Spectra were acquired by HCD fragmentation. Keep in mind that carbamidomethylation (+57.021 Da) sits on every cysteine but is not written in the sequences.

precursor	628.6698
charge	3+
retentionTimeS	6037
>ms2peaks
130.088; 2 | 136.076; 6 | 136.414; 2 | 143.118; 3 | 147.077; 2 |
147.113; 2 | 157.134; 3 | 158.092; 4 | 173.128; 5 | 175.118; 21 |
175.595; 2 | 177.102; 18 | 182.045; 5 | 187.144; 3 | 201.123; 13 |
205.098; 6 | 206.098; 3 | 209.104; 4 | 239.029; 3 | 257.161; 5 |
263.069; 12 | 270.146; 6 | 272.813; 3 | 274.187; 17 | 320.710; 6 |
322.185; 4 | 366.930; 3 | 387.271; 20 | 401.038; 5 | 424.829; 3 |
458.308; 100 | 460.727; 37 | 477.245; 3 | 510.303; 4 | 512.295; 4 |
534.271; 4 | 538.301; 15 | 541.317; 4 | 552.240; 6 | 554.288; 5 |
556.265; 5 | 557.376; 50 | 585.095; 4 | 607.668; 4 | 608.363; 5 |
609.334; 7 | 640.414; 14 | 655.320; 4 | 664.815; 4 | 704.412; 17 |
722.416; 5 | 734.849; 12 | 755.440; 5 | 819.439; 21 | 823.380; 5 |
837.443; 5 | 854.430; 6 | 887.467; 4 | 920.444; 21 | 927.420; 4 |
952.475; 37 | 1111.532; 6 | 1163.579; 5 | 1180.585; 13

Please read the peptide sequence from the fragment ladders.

The precursor has m/z 628.6698 and charge 3+, which gives a neutral mass of 1882.988 Da.

The y-ion series, read from the C-terminus, with a start of 19.018 (water plus a proton):
y1 175.118: +156.100 = R
y2 274.187: +99.069 = V
y3 387.271: +113.084 = L/I
y4 458.308: +71.037 = A
y5 557.376: +99.068 = V
y6 704.412: +147.036 = M(+15.99)
y7 819.439: +115.027 = D
Difference between MH+ and the last y ion: 1064.56 = an open gap

b series (read from the N-terminus; start 1.007, a proton):
b 538.301: +537.294 = an open gap
b 609.334: +71.033 = A
b 722.416: +113.082 = L/I
b 837.443: +115.027 = D
b 952.475: +115.032 = D
b 1180.585: +228.110 = a gap consistent with D + L/I, or E + V, or M + P

The complement of y 819.439 lies 113.09 from b 952.475: L/I

So far the sequence reads <537.294>ALDDLDM[Oxidation]VALVR, with masses in place of the unread parts. Read L as L or I.

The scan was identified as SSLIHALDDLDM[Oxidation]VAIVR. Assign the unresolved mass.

The gap of 537.294 is SSLIH, calculated 537.291.
The peptide's calculated mass is 1882.982 Da.

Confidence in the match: secure, 98%
Peaks accounted for: 147.077 is a2; 158.092 is y1-NH3; 173.128 is int SL-CO; 175.118 is y1; 201.123 is int SL; 209.104 is int HA; 257.161 is y2-NH3; 263.069 is int DM[Oxidation]; 270.146 is b3-H2O; 274.187 is y2; 322.185 is int IHA; 387.271 is y3; 458.308 is y4; 510.303 is a5; 538.301 is b5; 557.376 is y5; 609.334 is b6; 640.414 is y6-CH4SO; 704.412 is y6; 722.416 is b7; 755.440 is y7-CH4SO; 819.439 is y7; 837.443 is b8; 952.475 is b9; 1180.585 is b11